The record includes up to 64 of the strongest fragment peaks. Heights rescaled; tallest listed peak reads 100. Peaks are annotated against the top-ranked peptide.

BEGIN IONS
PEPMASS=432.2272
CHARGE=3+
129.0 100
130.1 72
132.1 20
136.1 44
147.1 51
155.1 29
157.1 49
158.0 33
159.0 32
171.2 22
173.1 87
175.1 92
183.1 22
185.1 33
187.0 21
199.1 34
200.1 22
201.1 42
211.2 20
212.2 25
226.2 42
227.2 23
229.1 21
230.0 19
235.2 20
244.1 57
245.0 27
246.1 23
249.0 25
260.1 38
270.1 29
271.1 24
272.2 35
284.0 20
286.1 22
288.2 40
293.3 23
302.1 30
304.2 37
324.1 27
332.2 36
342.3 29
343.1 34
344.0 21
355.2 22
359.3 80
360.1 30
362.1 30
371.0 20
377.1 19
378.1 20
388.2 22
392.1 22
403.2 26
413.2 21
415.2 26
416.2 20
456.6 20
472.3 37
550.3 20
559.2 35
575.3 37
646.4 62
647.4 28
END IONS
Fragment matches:
m/z 175.1: y1 +R
m/z 288.2: y2 +I
m/z 359.3: y3 +A
m/z 472.3: y4 +L
m/z 559.2: y5 +S
m/z 646.4: y6 +S
m/z 201.1: b2 +AE
m/z 302.1: b3 +T
m/z 550.3: b5 +M[+15.9949]T
m/z 157.1: y1-H2O
m/z 270.1: y2-H2O
m/z 183.1: b2-H2O
m/z 173.1: a2
m/z 647.4: y6 M+1
Peptide: AETM[+15.9949]TVSSLAIR (very strong, 99%)
Molecular formula: C53H95N15O20S; Precursor error: -0.1 ppm; Source protein: Band 4.1-like protein 1 (Epb41l1, Q9WTP0); Species: Rattus norvegicus; Order not shown by the fragments: A1-E2, M4-T5

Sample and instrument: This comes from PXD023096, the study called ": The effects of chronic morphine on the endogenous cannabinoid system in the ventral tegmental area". Taxon: Rattus norvegicus. Experimental condition: strain: Sprague Dawley; material: ventral tegmental area tissue; extract: RIPA lysate, SDS-PAGE in-gel trypsin digest. Measurements were performed with Orbitrap Fusion Lumos as the instrument. The fragment scans are low resolution (about ±0.5 m/z).